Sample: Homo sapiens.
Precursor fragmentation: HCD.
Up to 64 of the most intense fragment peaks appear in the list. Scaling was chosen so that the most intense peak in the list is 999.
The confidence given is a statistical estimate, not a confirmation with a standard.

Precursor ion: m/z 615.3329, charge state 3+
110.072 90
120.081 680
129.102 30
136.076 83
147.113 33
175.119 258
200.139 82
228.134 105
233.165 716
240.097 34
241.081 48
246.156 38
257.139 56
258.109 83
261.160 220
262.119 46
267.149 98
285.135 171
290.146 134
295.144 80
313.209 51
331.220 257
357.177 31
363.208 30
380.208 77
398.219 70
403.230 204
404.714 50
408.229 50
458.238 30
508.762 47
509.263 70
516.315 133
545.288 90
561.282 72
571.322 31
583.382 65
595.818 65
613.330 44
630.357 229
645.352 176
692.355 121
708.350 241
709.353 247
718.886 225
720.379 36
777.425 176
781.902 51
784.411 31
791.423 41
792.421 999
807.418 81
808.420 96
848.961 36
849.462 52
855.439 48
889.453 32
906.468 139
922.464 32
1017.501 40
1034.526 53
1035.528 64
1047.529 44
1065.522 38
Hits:
1. FIFFVQEFNLIDRR: confident, 99%
Elemental formula: C89H130N22O21 | Error: -0.7 ppm | Cleavages seen: 7 of 13 | Neutral mass: 1842.977 Da | Order not fixed by the main ion series: Q6-D12
Fragment annotation: 175.119 y1, 331.220 y2, 595.818 y9(2+), 645.352 y10(2+), 718.886 y11(2+), 792.421 y12(2+), 848.961 y13(2+), 261.160 b2, 408.229 b3, 313.209 y2-18, 233.165 a2, 200.139 int(VQ-28), 228.134 int(VQ), 240.097 int(QE-18), 258.109 int(QE), 262.119 int(FN), 267.149 int(FF-28), 295.144 int(FF), 357.177 int(VQE), 120.081 F immonium, 849.462 y13(2+) iso1